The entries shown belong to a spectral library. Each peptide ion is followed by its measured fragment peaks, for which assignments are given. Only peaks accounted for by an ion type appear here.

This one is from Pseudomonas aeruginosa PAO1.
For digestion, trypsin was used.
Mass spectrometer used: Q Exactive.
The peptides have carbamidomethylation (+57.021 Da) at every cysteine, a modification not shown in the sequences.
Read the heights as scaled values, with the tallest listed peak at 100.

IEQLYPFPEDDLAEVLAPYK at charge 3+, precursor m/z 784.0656
169.097;5(int. AP)  199.107;12(int. PE-CO)  201.087;7(int. AE)  201.123;5(int. DL-CO)
214.155;6(int. QL-CO)  215.139;9(a2)  217.133;22(int. PF-CO)  227.102;14(int. PE)
229.118;5(int. DL)  233.128;17(int. YP-CO)  240.097;6(int. EQ-H2O)  242.150;8(int. QL)
243.133;13(b2)  245.128;16(int. PF)  249.159;7(int. LY-CO)  258.108;9(int. EQ)
261.123;17(int. YP)  277.154;12(int. LY)  300.155;7(int. DLA)  310.176;16(y2)
342.129;18(int. PED)  353.181;11(b3-H2O)  371.192;54(b3)  389.220;4(y3-H2O)
405.211;8(int. QLY)  407.229;100(y3)  456.282;5(a4)  457.156;45(int. PEDD)
478.266;57(y4)  484.276;21(b4)  534.256;13(int. EQLY)  570.238;10(int. PEDDL)
591.349;21(y5)  619.343;7(a5)  647.338;21(b5)  690.418;19(y6)
701.275;17(int. PFPEDD)  730.369;14(y13²⁺)  744.392;5(b6)  819.461;22(y7)
890.498;28(y8)  1003.575;5(y9)  1118.601;6(y10)  1233.633;12(y11)
1362.683;6(y12)  1459.728;14(y13)
Certainty: 99%

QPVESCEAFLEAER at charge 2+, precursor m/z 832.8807
175.118;19(y1)  208.107;24(b2-H2O)  209.091;10(b2-NH3)  229.118;15(int. VE)
375.196;14(y3)  504.238;20(y4)  524.238;13(b5-NH3)  617.323;18(y5)
764.392;23(y6)  823.879;100(precursor-H2O²⁺)  835.429;16(y7)  1211.533;21(y10)
Certainty: 99%

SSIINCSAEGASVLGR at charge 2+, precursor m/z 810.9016
175.071;3(b2)  175.118;13(y1)  228.134;4(int. IN)  232.140;21(y2)
270.144;63(b3-H2O)  275.080;9(int. NC)  288.155;41(b3)  345.223;15(y3)
373.241;3(a4)  401.238;4(b4)  444.293;5(y4)  515.281;3(b5)
531.325;20(y5)  602.365;3(y6)  659.382;46(y7)  675.305;3(b6)
788.417;29(y8)  859.459;28(y9)  946.495;56(y10)  1106.522;53(y11)
1203.543;13(y12-NH3)  1220.565;100(y12)  1333.647;19(y13)
Certainty: 99%

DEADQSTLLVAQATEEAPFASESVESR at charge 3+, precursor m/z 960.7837
175.118;3(y1)  200.102;10(int. AQ)  217.082;9(a2)  231.097;6(int. TE)
244.092;4(int. DQ)  245.076;18(b2)  245.128;8(y2-NH3)  259.092;3(int. EE)
262.150;12(y2)  271.139;4(int. AQA)  298.103;2(b3-H2O)  299.171;3(int. VAQ)
312.118;3(int. EEA-H2O)  315.130;3(int. ADQ)  316.112;8(b3)  316.164;4(int. APF)
330.130;3(int. EEA)  360.140;3(int. TEE)  372.187;3(int. AQAT)  391.193;6(y3)
431.139;5(b4)  490.260;3(y4)  554.767;16(y10²⁺)  559.201;3(b5)
577.293;11(y5)  646.230;3(b6)  706.337;7(y6)  793.367;21(y7)
842.340;7(b8-H2O)  860.362;8(b8)  864.400;17(y8)  955.433;5(b9-H2O)
1011.476;10(y9)  1054.504;3(b10-H2O)  1072.510;5(b10)  1073.510;5(b10 13C)
1090.514;4(y10-H2O)  1108.524;100(y10)  1179.561;21(y11)  1290.584;2(y12-H2O)
1308.604;15(y12)  1538.691;7(y14)  1609.736;5(y15)
Certainty: 99%

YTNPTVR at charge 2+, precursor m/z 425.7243
158.092;2(y1-NH3)  173.129;2(int. TV-CO)  175.119;31(y1)  201.123;3(int. TV)
212.103;2(int. NP)  216.098;7(int. TN)  236.647;11(y4²⁺)  237.123;38(a2)
247.107;18(b2-H2O)  257.159;2(y2-NH3)  265.118;10(b2)  357.224;2(y3-H2O)
361.151;2(b3-H2O)  375.234;7(y3)  454.278;4(y4-H2O)  455.262;13(y4-NH3)
472.287;100(y4)  568.323;3(y5-H2O)  569.305;10(y5-NH3)  586.330;79(y5)
687.378;42(y6)
Certainty: 99%